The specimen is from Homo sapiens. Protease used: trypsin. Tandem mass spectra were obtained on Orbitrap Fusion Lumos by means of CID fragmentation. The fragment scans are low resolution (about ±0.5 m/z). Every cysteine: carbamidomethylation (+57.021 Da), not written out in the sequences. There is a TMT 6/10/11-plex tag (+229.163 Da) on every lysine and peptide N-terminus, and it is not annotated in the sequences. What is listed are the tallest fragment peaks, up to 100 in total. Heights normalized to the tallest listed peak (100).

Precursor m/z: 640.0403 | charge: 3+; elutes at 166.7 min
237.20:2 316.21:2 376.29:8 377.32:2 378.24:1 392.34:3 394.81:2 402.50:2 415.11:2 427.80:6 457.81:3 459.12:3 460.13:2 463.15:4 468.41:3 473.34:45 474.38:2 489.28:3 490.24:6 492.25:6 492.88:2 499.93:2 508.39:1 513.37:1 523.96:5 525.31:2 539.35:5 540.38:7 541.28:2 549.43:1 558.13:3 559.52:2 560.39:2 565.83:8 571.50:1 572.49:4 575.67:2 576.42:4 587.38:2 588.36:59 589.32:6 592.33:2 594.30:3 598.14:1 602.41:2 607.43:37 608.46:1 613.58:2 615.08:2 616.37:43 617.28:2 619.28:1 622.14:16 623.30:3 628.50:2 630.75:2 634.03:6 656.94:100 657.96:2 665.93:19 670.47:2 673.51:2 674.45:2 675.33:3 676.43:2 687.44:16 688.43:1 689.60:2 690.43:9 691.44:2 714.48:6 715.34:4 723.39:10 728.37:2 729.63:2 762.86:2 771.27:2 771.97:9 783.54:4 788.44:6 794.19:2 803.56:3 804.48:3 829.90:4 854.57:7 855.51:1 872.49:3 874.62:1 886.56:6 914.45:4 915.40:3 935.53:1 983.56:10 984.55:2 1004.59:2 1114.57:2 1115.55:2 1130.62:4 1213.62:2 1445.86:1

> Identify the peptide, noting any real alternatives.
IVNNLAEFTVDPK - 99%

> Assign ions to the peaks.
237.20 = y2++; 376.29 = y1; 377.32 = y1 13C; 427.80 = b6++; 468.41 = y6++; 473.34 = y2; 474.38 = y2 13C; 539.35 = b3-NH3; 565.83 = b8++; 588.36 = y3; 589.32 = y3 13C; 607.43 = b9-H2O++; 616.37 = b9++; 656.94 = b10-H2O++; 665.93 = b10++; 687.44 = y4; 688.43 = y4 13C; 723.39 = b11++; 771.97 = b12++; 783.54 = b5; 854.57 = b6; 855.51 = b6 13C; 935.53 = y6; 983.56 = b7; 984.55 = b7 13C; 1130.62 = b8

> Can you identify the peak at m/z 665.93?
The ion b10++ gives the peak at m/z 665.93; it corresponds to the first 10 residues (IVNNLAEFTV), charge 2+.